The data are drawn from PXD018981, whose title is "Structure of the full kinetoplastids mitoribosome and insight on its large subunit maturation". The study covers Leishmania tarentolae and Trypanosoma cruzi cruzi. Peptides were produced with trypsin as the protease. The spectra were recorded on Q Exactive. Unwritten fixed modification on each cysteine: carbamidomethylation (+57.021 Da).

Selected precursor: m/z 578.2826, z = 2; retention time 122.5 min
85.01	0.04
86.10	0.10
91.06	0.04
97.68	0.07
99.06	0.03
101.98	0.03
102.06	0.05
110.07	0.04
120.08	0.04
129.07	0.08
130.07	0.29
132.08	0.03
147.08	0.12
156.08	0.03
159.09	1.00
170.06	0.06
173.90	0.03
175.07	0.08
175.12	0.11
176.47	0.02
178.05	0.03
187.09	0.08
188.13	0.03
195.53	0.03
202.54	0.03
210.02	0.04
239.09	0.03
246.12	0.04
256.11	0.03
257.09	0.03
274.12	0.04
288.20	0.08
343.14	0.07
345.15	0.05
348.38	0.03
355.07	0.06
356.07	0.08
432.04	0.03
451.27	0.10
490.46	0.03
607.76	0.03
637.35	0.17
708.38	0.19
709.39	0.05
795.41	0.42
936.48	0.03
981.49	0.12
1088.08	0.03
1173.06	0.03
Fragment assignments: 175.12: y1 | 288.20: y2 | 451.27: y3 | 637.35: y4 | 708.38: y5 | 795.41: y6 | 981.49: y7 | 175.07: b2 | 343.14: b3-H2O | 147.08: a2 | 246.12: internal SW-CO | 256.11: internal SW-H2O | 274.12: internal SW | 345.15: internal WSA | 86.10: imm. L/I | 159.09: imm. W
Likeliest peptide: SSWSAWYLR
Certainty: very high
Mass error: -0.2 ppm
Bonds covered: 7 of 8
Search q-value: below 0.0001
Protein match: Uncharacterized protein (LtaPh_3665300, A0A640L1S8)
Position in protein: 174-182
Organism: Leishmania tarentolae
Precursor neutral mass: 1154.551 Da
Order taken from the database: none